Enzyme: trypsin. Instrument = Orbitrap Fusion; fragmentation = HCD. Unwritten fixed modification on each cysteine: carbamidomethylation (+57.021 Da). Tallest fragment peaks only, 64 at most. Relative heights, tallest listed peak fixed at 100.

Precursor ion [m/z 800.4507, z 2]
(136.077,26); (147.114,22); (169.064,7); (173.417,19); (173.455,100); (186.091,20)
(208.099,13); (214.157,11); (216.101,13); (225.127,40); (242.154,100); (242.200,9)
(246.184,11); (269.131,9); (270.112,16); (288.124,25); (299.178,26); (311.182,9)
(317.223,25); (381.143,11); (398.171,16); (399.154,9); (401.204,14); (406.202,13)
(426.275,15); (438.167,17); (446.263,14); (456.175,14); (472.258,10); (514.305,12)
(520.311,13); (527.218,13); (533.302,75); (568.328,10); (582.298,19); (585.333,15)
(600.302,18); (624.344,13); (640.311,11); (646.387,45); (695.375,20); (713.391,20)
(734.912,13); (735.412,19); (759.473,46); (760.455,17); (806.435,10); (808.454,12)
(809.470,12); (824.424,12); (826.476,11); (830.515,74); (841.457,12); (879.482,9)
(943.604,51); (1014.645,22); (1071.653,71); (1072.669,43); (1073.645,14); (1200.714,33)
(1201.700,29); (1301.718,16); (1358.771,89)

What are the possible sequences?
IQGTEGALALISEAVK [firm]

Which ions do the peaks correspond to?
147.114  y1
214.157  a2
225.127  b2-NH3
242.154  b2
246.184  y2
270.112  internal GTE-H2O
288.124  internal GTE
299.178  b3
317.223  y3
446.263  y4
533.302  y5
640.311  b7-NH3
646.387  y6
734.912  y15-H2O++
735.412  y15-NH3++
759.473  y7
824.424  b9-NH3
830.515  y8
841.457  b9
943.604  y9
1014.645  y10
1071.653  y11
1200.714  y12
1358.771  y14

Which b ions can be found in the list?
b2, b3 and b9.

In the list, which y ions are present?
y1, y2, y3, y4, y5, y6, y7, y8, y9, y10, y11, y12 and y14.

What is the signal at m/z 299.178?
The signal at m/z 299.178 corresponds to b3, namely the first 3 residues (IQG), charge 1+.